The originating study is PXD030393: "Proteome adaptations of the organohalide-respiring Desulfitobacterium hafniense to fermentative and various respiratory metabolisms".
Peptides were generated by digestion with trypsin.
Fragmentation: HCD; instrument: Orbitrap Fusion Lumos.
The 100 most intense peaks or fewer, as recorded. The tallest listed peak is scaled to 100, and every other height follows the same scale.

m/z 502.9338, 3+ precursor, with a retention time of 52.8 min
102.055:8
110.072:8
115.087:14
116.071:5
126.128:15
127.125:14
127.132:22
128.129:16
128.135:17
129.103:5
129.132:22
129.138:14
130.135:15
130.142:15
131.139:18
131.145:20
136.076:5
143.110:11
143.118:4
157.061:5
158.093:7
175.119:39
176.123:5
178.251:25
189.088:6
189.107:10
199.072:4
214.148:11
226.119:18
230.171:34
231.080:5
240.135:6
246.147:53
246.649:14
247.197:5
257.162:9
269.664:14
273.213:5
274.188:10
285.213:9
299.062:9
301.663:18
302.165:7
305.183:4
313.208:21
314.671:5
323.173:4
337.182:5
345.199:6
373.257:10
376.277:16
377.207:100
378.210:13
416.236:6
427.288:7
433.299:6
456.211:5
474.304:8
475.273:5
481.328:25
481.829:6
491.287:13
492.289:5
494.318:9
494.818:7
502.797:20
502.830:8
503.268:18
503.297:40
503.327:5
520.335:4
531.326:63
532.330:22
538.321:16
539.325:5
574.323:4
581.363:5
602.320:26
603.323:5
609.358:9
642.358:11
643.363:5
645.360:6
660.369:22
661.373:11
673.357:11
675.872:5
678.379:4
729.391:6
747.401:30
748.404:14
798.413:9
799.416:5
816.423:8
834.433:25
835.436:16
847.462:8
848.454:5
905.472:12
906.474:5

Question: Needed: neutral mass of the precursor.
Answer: A neutral mass of 1505.780 Da follows from (m/z − 1.00728) × 3.

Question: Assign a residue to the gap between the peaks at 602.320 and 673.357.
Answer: Observed 71.037, residue mass 71.037, matched to alanine (A).

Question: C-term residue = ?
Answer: Arginine (R).

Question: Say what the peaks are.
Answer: 175.119 -> y1 +R, 274.188 -> y2 +V, 373.257 -> y3 +V, 474.304 -> y4 +T, 531.326 -> y5 +G, 660.369 -> y6 +E, 747.401 -> y7 +S, 834.433 -> y8 +S, 905.472 -> y9 +A, 377.207 -> b1 +[TMT6plex]-M[Oxidation], 602.320 -> b3 +PQ, 673.357 -> b4 +A, 158.093 -> y1-NH3, 257.162 -> y2-NH3, 642.358 -> y6-H2O, 729.391 -> y7-H2O, 816.423 -> y8-H2O, 538.321 -> b3-CH4SO, 609.358 -> b4-CH4SO, 574.323 -> a3, 645.360 -> a4, 226.119 -> int PQ, 102.055 -> E immonium, 230.171 -> cleaved tag, 126.128 -> reporter ion, 127.125 -> reporter ion, 127.132 -> reporter ion, 128.129 -> reporter ion, 128.135 -> reporter ion, 129.132 -> reporter ion, 129.138 -> reporter ion, 130.135 -> reporter ion, 130.142 -> reporter ion, 131.139 -> reporter ion, 131.145 -> reporter ion, 176.123 -> y1 iso1, 378.210 -> b1 iso1, 532.330 -> y5 iso1, 539.325 -> b3-CH4SO iso1, 603.323 -> b3 iso1, 643.363 -> y6-H2O iso1, 661.373 -> y6 iso1, 748.404 -> y7 iso1, 835.436 -> y8 iso1, 906.474 -> y9 iso1

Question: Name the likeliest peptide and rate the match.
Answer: [TMT6plex]-M[Oxidation]PQASSEGTVVR (prob. 99%)

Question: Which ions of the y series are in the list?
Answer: y1, y2, y3, y4, y5, y6, y7, y8 and y9.

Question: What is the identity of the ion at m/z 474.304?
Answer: It is y4 at m/z 474.304: the last 4 residues (TVVR), charge 1+.

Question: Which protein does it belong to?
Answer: Lon protease (lon, B8FVH1), residues 278 to 289.